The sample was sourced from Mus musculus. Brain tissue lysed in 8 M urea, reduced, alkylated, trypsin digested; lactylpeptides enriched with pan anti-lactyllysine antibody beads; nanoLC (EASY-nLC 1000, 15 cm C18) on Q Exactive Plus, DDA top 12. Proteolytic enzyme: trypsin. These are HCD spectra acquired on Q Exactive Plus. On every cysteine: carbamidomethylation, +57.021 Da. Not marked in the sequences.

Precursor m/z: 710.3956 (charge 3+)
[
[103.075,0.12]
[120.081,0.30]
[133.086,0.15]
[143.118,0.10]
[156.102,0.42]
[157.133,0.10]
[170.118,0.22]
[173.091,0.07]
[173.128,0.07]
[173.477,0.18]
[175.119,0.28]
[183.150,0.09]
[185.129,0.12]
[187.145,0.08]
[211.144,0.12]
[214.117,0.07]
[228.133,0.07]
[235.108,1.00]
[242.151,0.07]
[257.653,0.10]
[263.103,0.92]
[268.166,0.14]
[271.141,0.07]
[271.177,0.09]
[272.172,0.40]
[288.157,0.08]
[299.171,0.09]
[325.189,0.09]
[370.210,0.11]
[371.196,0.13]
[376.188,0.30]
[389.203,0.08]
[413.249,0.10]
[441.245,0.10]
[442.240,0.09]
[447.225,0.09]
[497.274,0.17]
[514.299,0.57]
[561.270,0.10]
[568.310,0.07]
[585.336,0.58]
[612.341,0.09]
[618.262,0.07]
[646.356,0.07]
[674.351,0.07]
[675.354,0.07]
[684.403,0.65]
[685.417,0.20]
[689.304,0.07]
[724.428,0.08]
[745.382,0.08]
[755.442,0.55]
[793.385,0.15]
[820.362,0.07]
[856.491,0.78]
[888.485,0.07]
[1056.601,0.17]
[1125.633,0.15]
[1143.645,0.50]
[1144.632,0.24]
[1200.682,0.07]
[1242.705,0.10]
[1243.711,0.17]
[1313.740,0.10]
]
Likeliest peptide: DFLAGGIAAAVSK[Lactyl]TAVAPIER
P(correct): 90%
Chemical formula: C95H157N25O30; Error: +5.7 ppm; Share of listed intensity explained: 71%; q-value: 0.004; Source protein: ADP/ATP translocase 1 (Slc25a4, P48962); Location: 11-31; Taxon: Mus musculus
Explained peaks: Imm-F (120.081), internal-LA-CO (157.133), internal-TA (173.091), y1 (175.119), internal-PI-CO (183.150), internal-LA (185.129), internal-PI (211.144), internal-AAA (214.117), internal-GGI (228.133), a2 (235.108), internal-LAG (242.151), y4²⁺ (257.653), b2 (263.103), internal-VAP (268.166), internal-SK[Lactyl] (288.157), internal-LAGG (299.171), internal-SK[Lactyl]T-H2O (371.196), b3 (376.188), internal-SK[Lactyl]T (389.203), b4 (447.225), y4-NH3 (497.274), y4 (514.299), b6 (561.270), y5-NH3 (568.310), y5 (585.336), a7 (646.356), b7 (674.351), y6 (684.403), b8 (745.382), y7 (755.442), y8 (856.491), y9 (1056.601), y10-H2O (1125.633), y10 (1143.645), y11 (1242.705), y12 (1313.740)